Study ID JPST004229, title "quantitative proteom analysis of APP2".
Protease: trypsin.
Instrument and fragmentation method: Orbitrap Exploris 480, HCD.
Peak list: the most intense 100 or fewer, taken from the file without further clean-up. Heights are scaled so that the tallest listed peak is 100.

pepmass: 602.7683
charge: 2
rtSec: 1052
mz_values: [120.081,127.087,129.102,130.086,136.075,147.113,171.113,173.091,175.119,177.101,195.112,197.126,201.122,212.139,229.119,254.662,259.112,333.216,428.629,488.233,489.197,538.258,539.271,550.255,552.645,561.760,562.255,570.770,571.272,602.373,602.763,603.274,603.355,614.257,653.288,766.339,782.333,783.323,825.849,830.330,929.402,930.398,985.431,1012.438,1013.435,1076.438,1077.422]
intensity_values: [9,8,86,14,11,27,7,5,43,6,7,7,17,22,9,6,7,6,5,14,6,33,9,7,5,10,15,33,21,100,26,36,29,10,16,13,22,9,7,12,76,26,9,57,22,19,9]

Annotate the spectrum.
175.119 → y1
538.258 → y4
653.288 → y5
782.333 → y6
929.402 → y7
1076.438 → y8
1012.438 → y8-CH4SO
212.139 → b2-CH4SO
259.112 → b2-NH3
603.274 → b5-CH4SO
570.770 → prec-CH4SO++
120.081 → immonium F
136.075 → immonium Y
571.272 → prec-CH4SO++ M+1
930.398 → y7 M+1
1013.435 → y8-CH4SO M+1

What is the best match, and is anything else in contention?
KM[Oxidation]FEDAYER
Assignment confidence: almost certain